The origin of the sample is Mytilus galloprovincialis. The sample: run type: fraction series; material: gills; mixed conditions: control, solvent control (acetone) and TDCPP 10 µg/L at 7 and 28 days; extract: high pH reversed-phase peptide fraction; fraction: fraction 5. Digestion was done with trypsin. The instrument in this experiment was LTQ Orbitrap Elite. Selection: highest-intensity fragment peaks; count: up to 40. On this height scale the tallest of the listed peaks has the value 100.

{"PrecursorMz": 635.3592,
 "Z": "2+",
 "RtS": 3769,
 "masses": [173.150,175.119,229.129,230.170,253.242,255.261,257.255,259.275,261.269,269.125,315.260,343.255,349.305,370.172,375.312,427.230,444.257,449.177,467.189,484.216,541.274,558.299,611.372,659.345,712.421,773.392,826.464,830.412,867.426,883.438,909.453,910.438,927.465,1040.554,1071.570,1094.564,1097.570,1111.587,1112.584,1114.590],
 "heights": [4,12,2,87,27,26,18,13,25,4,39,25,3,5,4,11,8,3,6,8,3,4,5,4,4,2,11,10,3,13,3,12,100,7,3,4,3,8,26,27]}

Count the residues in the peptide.
Its length is 10 residues.

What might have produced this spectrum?
[TMT6plex]-IPGNTNPTAR
Estimated confidence: 99%

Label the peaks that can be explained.
- 175.12: y1
- 229.13: y2-NH3
- 230.17: tag ion
- 269.13: int PGN
- 315.26: a1
- 343.26: b1
- 370.17: int PGNT
- 427.23: y4-NH3
- 444.26: y4
- 484.22: int PGNTN
- 541.27: y5-NH3
- 558.30: y5
- 611.37: b4
- 659.35: y6
- 712.42: b5
- 773.39: y7
- 826.46: b6
- 830.41: y8
- 909.45: y9-H2O
- 910.44: y9-NH3
- 927.47: y9

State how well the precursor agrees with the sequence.
The calculated m/z is 635.3593, so the error is -0.1 ppm.

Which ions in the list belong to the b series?
b1, b4, b5 and b6.

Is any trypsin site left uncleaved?
No site was missed.

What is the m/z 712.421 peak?
m/z 712.421: b5, the first 5 residues (IPGNT), charge 1+.